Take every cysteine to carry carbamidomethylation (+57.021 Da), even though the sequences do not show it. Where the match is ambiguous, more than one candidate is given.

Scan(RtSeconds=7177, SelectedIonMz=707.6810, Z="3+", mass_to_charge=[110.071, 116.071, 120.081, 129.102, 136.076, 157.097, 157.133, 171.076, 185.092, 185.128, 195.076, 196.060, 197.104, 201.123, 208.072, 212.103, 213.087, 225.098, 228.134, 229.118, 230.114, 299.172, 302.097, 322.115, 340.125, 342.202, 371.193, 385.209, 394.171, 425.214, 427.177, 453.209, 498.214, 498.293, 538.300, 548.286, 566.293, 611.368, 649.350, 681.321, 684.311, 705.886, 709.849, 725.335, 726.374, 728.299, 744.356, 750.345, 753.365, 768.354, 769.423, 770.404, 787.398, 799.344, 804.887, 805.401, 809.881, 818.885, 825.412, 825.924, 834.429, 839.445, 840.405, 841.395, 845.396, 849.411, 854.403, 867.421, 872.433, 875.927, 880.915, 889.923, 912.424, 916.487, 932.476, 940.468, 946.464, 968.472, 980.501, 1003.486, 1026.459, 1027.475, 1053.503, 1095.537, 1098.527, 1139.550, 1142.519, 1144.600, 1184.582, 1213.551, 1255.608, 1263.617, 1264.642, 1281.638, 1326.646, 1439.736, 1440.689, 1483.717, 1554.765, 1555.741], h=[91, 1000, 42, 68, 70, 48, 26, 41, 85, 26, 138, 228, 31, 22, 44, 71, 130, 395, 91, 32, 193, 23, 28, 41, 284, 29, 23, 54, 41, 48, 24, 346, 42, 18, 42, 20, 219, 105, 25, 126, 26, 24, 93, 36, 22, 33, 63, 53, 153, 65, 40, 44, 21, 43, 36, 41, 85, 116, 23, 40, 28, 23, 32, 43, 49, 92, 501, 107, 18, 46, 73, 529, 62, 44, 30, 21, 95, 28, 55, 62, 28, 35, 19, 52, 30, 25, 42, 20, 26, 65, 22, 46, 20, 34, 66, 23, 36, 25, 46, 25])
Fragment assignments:
- 116.07: y1
- 230.11: y2
- 840.41: y8
- 1555.74: y15
- 225.10: b2
- 340.13: b3
- 453.21: b4
- 566.29: b5
- 681.32: b6
- 768.35: b7
- 867.42: b8
- 980.50: b9
- 1095.54: b10
- 1281.64: b12
- 709.85: b13++
- 753.37: b14++
- 818.89: b15++
- 854.40: b16++
- 889.92: b17++
- 946.46: b18++
- 1003.49: b19++
- 212.10: y2-H2O
- 213.09: y2-NH3
- 322.12: b3-H2O
- 548.29: b5-H2O
- 750.35: b7-H2O
- 849.41: b8-H2O
- 1263.62: b12-H2O
- 744.36: b14-H2O++
- 809.88: b15-H2O++
- 845.40: b16-H2O++
- 880.92: b17-H2O++
- 197.10: a2
- 425.21: a4
- 538.30: a5
- 157.13: int. AL-CO
- 185.13: int. AL
- 201.12: int. DL-CO
- 228.13: int. LN
- 229.12: int. DL
- 299.17: int. ALN
- 342.20: int. DLI
- 427.18: int. HSMA
- 110.07: H immonium
Rank 1: SHDLIDSVIDSVHSMAALNP
Confidence: very strong, 99%
Other contenders: none close
Mods: none
Mass error: +0.2 ppm
Backbone bonds with an ion: 17 of 19
Order not shown by the fragments: S1-H2, S11-V12

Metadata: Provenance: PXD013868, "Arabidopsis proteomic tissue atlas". Sample origin: Arabidopsis thaliana. Conditions of this sample: strain: Columbia-0; genotype: wild type. Digested with trypsin. Acquired on Q Exactive HF with HCD.